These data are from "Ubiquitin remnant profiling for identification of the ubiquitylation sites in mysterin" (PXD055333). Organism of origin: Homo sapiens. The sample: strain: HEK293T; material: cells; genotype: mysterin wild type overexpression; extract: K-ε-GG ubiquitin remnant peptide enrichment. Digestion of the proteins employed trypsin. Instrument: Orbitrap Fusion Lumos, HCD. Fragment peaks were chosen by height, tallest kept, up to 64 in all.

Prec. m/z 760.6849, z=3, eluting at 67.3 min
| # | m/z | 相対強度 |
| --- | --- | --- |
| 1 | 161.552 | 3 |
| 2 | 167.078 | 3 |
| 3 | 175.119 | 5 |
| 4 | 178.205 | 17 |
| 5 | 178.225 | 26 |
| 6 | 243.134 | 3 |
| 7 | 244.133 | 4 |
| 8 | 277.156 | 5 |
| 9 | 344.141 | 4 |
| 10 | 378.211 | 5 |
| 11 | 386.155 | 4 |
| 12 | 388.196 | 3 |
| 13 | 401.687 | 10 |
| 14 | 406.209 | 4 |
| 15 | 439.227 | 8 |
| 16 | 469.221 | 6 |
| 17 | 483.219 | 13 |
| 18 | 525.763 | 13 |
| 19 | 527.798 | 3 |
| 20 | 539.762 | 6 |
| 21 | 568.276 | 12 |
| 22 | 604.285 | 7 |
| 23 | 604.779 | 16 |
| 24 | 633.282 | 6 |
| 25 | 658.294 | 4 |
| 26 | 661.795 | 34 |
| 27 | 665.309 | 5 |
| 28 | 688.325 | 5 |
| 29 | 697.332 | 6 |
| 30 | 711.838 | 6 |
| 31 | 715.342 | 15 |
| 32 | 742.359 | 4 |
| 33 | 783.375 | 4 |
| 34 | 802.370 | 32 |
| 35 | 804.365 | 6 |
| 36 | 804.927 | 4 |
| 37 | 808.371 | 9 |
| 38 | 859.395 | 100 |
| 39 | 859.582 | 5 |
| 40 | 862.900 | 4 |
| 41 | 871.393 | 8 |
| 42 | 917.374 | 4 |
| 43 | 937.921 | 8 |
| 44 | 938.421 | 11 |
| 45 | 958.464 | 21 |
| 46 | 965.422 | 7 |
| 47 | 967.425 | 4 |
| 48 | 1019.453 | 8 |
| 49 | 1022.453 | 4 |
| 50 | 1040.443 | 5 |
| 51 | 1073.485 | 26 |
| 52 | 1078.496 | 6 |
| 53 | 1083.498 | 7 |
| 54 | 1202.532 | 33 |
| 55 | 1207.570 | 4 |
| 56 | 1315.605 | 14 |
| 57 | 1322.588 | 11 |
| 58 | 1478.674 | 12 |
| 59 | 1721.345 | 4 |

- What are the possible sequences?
  K(+114.04)YC(+57.02)VHYLEDVGSFEYTR
Probability: 99%

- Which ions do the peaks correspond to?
  y1 at 175.12; internal LE at 243.13; internal YL at 277.16; a2 at 378.21; b2-H2O at 388.20; b5++ at 401.69; b2 at 406.21; y3 at 439.23; b6++ at 483.22; b7++ at 539.76; y4 at 568.28; b8++ at 604.29; b9++ at 661.80; b4 at 665.31; y5-H2O at 697.33; y5 at 715.34; b5 at 802.37; y13++ at 808.37; y7 at 859.40; y15++ at 937.92; y15++ iso1 at 938.42; y8 at 958.46; b6 at 965.42; y16++ at 1019.45; y9 at 1073.49; y10 at 1202.53; b8 at 1207.57; y11 at 1315.61; b9 at 1322.59; b11 at 1478.67

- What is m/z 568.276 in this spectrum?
  The ion y4 accounts for m/z 568.276: the last 4 residues (EYTR), charge 1+.